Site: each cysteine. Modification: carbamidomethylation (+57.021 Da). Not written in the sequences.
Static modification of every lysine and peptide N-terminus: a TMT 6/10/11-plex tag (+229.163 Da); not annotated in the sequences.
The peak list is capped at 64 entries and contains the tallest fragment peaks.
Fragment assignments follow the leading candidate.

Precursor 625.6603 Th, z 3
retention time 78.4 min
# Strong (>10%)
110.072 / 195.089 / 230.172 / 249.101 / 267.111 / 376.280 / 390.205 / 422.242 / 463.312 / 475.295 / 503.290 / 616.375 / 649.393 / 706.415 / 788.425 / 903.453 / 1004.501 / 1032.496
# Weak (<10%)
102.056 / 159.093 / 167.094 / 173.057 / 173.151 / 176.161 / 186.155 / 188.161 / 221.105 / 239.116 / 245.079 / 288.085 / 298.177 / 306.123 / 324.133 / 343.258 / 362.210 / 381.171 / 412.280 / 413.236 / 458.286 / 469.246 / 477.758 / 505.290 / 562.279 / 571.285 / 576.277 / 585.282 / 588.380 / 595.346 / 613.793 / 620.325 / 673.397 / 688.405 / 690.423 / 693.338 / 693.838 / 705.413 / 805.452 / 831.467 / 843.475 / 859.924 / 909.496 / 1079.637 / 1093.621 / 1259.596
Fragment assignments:
102.056  immonium E
110.072  immonium H
159.093  immonium W
167.094  int. HG-CO
173.057  int. GD
195.089  int. HG
230.172  whole tag
239.116  int. EH-CO
245.079  int. DE
249.101  int. EH-H2O
267.111  int. EH
288.085  int. GDD
306.123  int. EHG-H2O
324.133  int. EHG
362.210  a1
376.280  y1
381.171  int. HGW
390.205  b1
413.236  y5-H2O^2+
422.242  y5^2+
463.312  y2
475.295  a2
477.758  y6-H2O^2+
503.290  b2
576.277  b8-H2O^2+
585.282  b8^2+
588.380  a3
613.793  b9^2+
616.375  b3
649.393  y3
673.397  b4
688.405  y4-H2O
706.415  y4
788.425  b5
843.475  y5
903.453  b6
1004.501  a7
1032.496  b7
1259.596  y9
Peptide: CLIGDDEHGWSK [confident]
Theoretical neutral mass: 1873.9398 Da | Mass error: +10.3 ppm | Intensity explained: 91% | Backbone bonds with an ion: 11 of 11 | Species: Desulfitobacterium hafniense | Measured neutral mass: 1873.959 Da | Residues the ladder does not order: none

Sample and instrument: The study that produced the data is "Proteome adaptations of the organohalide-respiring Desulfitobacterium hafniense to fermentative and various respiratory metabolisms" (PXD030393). The biological material was derived from Desulfitobacterium hafniense DCB-2. Sample details: strain: DCB-2; material: cells; extract: OFF-Gel peptide fraction; fraction: 02. Proteins were proteolysed with trypsin. Fragmentation by HCD; spectra measured on Orbitrap Fusion Lumos.